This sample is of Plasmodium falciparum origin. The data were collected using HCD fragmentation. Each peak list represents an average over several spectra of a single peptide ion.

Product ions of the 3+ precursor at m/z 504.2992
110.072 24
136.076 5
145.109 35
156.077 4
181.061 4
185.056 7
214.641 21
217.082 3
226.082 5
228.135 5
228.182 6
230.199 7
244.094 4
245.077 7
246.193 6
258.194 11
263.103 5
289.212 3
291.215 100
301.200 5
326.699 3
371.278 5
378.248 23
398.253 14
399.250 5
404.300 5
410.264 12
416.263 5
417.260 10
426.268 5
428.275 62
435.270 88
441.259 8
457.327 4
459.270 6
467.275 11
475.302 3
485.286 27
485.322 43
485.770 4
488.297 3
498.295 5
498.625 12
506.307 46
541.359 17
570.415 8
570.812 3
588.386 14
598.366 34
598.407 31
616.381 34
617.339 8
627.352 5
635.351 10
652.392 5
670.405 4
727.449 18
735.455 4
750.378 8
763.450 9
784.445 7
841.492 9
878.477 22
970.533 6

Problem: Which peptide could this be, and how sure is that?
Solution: {"(+144.10)-ILNLENELHK(+144.10)": "secure"}

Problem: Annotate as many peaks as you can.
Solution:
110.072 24 imm. H
136.076 5 none
145.109 35 whole tag
156.077 4 none
181.061 4 none
185.056 7 none
214.641 21 y(2)^2
217.082 3 none
226.082 5 internal-EN-H2O
228.135 5 internal-LN
228.182 6 none
230.199 7 a(1)
244.094 4 internal-EN
245.077 7 none
246.193 6 none
258.194 11 b(1)
263.103 5 none
289.212 3 none
291.215 100 y(1)
301.200 5 none
326.699 3 y(4)-H2O^2
371.278 5 b(2)
378.248 23 none
398.253 14 none
399.250 5 none
404.300 5 none
410.264 12 y(2)-H2O
416.263 5 none
417.260 10 none
426.268 5 none
428.275 62 y(2)
435.270 88 none
441.259 8 none
457.327 4 a(3)
459.270 6 none
467.275 11 none
475.302 3 none
485.286 27 none
485.322 43 b(3)
485.770 4 none
488.297 3 none
498.295 5 precursor-H2O^3
498.625 12 precursor-NH3^3
506.307 46 none
541.359 17 y(3)
570.415 8 a(4)
570.812 3 y(8)^2
588.386 14 none
598.366 34 none
598.407 31 b(4)
616.381 34 none
617.339 8 none
627.352 5 y(9)^2
635.351 10 none
652.392 5 y(4)-H2O
670.405 4 y(4)
727.449 18 b(5)
735.455 4 none
750.378 8 none
763.450 9 none
784.445 7 y(5)
841.492 9 b(6)
878.477 22 none
970.533 6 b(7)

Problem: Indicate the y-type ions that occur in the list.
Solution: y1, y2, y3, y4, y5, y8 and y9.

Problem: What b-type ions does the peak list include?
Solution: b1, b2, b3, b4, b5, b6 and b7.

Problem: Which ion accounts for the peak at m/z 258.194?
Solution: You are looking at b(1) at m/z 258.194, which corresponds to the first residue (I), charge 1+.